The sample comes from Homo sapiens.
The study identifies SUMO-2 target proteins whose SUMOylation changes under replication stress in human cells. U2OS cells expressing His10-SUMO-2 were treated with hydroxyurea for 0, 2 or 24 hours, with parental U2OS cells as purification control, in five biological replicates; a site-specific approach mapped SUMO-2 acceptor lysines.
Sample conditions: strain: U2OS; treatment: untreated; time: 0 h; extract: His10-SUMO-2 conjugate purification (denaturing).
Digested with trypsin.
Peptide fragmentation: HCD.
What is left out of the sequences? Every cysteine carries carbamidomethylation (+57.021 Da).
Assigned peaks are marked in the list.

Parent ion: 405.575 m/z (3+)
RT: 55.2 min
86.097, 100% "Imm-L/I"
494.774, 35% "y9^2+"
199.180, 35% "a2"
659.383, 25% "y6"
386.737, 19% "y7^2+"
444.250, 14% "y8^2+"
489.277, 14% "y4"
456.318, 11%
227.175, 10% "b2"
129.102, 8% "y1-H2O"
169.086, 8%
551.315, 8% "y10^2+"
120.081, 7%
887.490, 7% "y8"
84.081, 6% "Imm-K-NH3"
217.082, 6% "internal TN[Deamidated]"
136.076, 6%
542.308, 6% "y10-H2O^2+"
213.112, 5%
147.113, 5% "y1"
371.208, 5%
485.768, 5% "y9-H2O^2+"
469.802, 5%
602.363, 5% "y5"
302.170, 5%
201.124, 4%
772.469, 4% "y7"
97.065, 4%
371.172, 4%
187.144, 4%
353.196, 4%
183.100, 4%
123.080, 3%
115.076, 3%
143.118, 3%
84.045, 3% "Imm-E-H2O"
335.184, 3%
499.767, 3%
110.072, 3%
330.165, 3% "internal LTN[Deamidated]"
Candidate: LLTN[Deamidated]LGLGERK, 99%
PTMs: deamidation on N4
Intensity explained: 77%
Cleavages seen: 8 of 10
Residues whose order the peaks leave open: G8-R10